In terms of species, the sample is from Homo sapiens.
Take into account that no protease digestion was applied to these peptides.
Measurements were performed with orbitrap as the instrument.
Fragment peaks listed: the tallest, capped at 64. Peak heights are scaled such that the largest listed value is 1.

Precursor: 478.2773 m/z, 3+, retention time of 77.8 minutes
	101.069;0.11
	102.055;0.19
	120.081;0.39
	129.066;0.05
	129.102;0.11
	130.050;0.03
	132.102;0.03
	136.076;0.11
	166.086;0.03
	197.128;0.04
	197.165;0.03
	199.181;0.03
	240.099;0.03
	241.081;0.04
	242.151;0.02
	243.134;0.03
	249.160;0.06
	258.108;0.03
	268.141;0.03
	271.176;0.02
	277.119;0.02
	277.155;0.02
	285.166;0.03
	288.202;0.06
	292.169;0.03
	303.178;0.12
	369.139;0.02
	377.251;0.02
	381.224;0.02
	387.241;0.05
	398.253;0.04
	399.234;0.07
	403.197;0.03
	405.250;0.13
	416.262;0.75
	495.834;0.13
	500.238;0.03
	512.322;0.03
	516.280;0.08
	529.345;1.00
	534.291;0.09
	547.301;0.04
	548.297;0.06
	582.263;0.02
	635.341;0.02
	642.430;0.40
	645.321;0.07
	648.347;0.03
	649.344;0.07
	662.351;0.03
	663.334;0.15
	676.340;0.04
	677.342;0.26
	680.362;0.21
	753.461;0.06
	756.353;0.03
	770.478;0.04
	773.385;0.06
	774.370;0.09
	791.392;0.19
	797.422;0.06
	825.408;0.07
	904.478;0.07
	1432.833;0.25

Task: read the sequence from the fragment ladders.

Precursor (3+) at m/z 478.2773: neutral mass 1431.810 Da.

y ladder, read from the C-terminal end, beginning with water plus a proton (19.018):
y1 132.102: +113.084 = L/I
y2 288.202: +156.100 = R
y3 416.262: +128.060 = Q
y4 529.345: +113.083 = L/I
y5 642.430: +113.085 = L/I
y6 770.478: +128.048 = Q
Whole peptide (MH+) minus the last y ion: 662.34 = an unassigned stretch

b series, read from the N-terminus, starting from a proton (1.007):
b2 292.169: +291.162 = a gap consistent with K + Y
b3 405.250: +113.081 = L/I
b4 534.291: +129.041 = E
b5 663.334: +129.043 = E
b6 791.392: +128.058 = Q
b7 904.478: +113.086 = L/I

What the steps support is <gap 291.162>LEEQLLQRL; they leave the rest open. Mass does not tell L from I, so L stands for either.

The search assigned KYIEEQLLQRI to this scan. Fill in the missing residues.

- KY: calculated 291.158, observed 291.162
The whole peptide comes to 1431.809 Da, against 1431.810 measured.

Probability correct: 0.99
Ions assigned: 102.055 (imm(E)), 132.102 (y1), 136.076 (imm(Y)), 240.099 (int(EQ-H2O)), 242.151 (int(QL)), 243.134 (int(IE)), 249.160 (int(YI-CO)), 258.108 (int(EQ)), 271.176 (y2-NH3), 277.155 (int(YI)), 285.166 (int(QR)), 288.202 (y2), 292.169 (b2), 377.251 (a3), 381.224 (y9(3+)), 387.241 (b3-H2O), 398.253 (y3-H2O), 399.234 (y3-NH3), 405.250 (b3), 416.262 (y3), 500.238 (int(IEEQ)), 512.322 (y4-NH3), 516.280 (b4-H2O), 529.345 (y4), 534.291 (b4), 635.341 (a5), 642.430 (y5), 645.321 (b5-H2O), 663.334 (b5), 753.461 (y6-NH3), 770.478 (y6), 773.385 (b6-H2O), 774.370 (b6-NH3), 791.392 (b6), 904.478 (b7)